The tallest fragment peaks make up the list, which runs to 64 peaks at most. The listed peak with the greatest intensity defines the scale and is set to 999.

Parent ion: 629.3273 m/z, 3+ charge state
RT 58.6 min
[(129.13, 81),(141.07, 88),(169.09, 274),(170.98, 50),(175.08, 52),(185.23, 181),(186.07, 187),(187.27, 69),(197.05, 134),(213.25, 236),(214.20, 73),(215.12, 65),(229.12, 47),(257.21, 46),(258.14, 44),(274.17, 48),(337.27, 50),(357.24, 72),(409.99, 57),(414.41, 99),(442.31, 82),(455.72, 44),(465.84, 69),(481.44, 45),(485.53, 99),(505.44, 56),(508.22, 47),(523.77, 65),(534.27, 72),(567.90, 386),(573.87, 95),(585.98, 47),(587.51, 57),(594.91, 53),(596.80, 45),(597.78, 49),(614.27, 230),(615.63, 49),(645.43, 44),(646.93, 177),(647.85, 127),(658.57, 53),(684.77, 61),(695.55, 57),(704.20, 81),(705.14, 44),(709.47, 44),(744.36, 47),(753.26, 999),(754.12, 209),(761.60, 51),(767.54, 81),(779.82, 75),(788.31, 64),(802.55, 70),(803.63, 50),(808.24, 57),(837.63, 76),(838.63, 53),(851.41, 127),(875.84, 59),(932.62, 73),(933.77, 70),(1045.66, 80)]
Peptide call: ANPVPDHAEELVEAGPLK
ID confidence: very high
Chemical formula: C83H132N22O28
Calculated monoisotopic mass: 1884.9581 Da
Mass error: +1.0 ppm
Cleavages seen: 8 of 17
Protein: ABC transporter related (Mchl_2209, B7KXI2)
Marked peaks: y1-H2O 129.13 | b2-NH3 169.09 | b2 186.07 | y4 414.41 | y5 485.53 | y16³⁺ 567.90 | b11²⁺ 587.51 | y6 614.27 | y12²⁺ 646.93 | y13²⁺ 704.20 | y14²⁺ 753.26 | y16²⁺ 851.41

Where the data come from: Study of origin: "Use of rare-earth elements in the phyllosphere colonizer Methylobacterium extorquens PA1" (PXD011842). The sample comes from Methylorubrum extorquens PA1. Sample conditions: strain: PA1; material: bacterial cells. The enzyme used for digestion was trypsin. Measured on Orbitrap Fusion (HCD). Low-resolution MS/MS; allow 0.5 m/z on fragment masses.